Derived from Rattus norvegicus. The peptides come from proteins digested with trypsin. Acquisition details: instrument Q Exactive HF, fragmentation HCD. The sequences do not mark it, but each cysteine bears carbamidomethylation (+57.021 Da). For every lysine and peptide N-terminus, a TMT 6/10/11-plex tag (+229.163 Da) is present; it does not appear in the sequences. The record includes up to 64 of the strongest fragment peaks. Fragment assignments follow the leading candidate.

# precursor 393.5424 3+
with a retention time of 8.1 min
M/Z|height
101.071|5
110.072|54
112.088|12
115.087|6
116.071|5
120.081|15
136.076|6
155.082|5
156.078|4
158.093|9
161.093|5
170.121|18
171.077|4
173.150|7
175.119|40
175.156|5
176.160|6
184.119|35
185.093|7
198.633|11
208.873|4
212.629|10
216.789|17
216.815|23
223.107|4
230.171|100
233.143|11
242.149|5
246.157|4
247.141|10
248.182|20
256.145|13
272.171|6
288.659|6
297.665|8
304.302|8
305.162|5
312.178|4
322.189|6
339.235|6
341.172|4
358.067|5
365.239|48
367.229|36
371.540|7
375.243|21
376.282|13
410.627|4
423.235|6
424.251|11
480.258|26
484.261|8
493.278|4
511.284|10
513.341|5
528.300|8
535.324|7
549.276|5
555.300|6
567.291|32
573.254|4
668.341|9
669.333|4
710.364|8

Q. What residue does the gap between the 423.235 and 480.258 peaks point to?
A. The gap comes to 57.023. The residue that fits is glycine (G), residue mass 57.021.

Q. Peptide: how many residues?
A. Length: 9 residues.

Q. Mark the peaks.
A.
110.072,imm(H)
112.088,imm(R-NH3)
120.081,imm(F)
158.093,y1-NH3+
175.119,y1+
184.119,b1++
212.629,b2++
230.171,cleaved tag
247.141,b3-H2O++
256.145,b3++
297.665,b4-H2O++
305.162,y2-NH3+
322.189,y2+
339.235,a1+
367.229,b1+
423.235,y3+
424.251,b2+
480.258,y4+
493.278,b3-H2O+
511.284,b3+
549.276,y5-H2O+
567.291,y5+
668.341,y6+

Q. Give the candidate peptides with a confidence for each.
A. HGSTSGTFR
ID confidence: 99%

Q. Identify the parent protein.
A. SOS Ras/Rho guanine nucleotide exchange factor 2 (Sos2, A0ABK0M1M3), residues 1148 to 1156.

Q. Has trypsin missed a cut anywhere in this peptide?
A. None present.